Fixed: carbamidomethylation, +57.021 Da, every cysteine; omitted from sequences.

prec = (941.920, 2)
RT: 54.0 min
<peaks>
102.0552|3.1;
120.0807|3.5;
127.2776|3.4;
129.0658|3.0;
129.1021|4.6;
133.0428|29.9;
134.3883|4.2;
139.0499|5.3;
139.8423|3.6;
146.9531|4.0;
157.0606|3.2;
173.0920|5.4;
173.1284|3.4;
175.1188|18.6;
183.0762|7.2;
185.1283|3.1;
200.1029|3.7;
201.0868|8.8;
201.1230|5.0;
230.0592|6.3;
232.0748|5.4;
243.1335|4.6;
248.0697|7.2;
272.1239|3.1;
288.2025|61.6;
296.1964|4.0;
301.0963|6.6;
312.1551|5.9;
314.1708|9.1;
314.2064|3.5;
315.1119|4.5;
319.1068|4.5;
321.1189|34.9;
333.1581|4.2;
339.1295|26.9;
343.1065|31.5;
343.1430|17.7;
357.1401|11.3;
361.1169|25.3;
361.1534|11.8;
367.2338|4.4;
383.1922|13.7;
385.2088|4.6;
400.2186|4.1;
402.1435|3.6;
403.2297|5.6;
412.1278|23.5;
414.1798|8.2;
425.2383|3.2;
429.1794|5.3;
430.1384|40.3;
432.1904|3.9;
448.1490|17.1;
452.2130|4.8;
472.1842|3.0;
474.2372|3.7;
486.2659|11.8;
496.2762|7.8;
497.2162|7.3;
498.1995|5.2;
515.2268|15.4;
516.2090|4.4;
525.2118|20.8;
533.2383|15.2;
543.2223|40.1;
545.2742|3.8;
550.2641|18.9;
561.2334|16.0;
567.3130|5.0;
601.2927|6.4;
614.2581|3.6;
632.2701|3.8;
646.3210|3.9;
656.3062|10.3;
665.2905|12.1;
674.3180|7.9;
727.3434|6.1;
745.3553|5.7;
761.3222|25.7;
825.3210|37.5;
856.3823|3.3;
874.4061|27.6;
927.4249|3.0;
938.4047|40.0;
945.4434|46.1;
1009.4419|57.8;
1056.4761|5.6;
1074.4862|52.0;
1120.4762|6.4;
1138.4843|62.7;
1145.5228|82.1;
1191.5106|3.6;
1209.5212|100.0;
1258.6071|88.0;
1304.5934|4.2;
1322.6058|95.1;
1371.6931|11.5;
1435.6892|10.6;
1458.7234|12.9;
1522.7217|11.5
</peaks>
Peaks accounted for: y1 (175.1188), y2 (288.2025), y3 (403.2297), y4 (550.2641), y5 (665.2905), y6 (825.3210), y7 (938.4047), y8 (1009.4419), y9 (1138.4843), y10 (1209.5212), y11 (1322.6058), y12 (1435.6892), y13 (1522.7217), b2 (201.0868), b3 (361.1169), b4 (448.1490), b5 (561.2334), b6 (674.3180), b7 (745.3553), y4-CH4SO (486.2659), y4-NH3 (533.2383), y5-CH4SO (601.2927), y6-CH4SO (761.3222), y7-CH4SO (874.4061), y8-CH4SO (945.4434), y9-CH4SO (1074.4862), y9-H2O (1120.4762), y10-CH4SO (1145.5228), y10-H2O (1191.5106), y11-CH4SO (1258.6071), y11-H2O (1304.5934), y12-CH4SO (1371.6931), y13-CH4SO (1458.7234), b2-H2O (183.0762), b3-H2O (343.1065), b4-H2O (430.1384), b5-H2O (543.2223), b6-H2O (656.3062), b7-H2O (727.3434), b8-H2O (856.3823), b9-H2O (927.4249), a1 (102.0552), a2 (173.0920), a6 (646.3210), SI-CO internal (173.1284), LA internal (185.1283), SI internal (201.1230), CS-H2O internal (230.0592), AC internal (232.0748), CS internal (248.0697), AEA internal (272.1239), SIL-H2O internal (296.1964), ACS-H2O internal (301.0963), LAE internal (314.1708), SIL internal (314.2064), ACS internal (319.1068), CSI-H2O internal (343.1430), CSI internal (361.1534), LAEA internal (385.2088), ACSI internal (432.1904), CSIL internal (474.2372), imm C(cam) (133.0428)
Top hit: EACSILAEALCDM[Oxidation]DIR (very high)
Chemical formula: C75H127N21O29S3; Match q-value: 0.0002; Stretches of unproven order: E1-A2

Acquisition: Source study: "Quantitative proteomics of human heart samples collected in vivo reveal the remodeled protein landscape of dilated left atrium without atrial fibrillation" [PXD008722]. Organism: Homo sapiens. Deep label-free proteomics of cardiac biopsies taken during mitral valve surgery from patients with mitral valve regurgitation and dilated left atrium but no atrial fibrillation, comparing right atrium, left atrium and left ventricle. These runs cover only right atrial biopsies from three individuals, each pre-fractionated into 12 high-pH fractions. The sample: material: right atrium biopsy; clinical group: mitral valve regurgitation; fraction: 1. Protein cleavage by trypsin. Data were collected with HCD fragmentation on Q Exactive.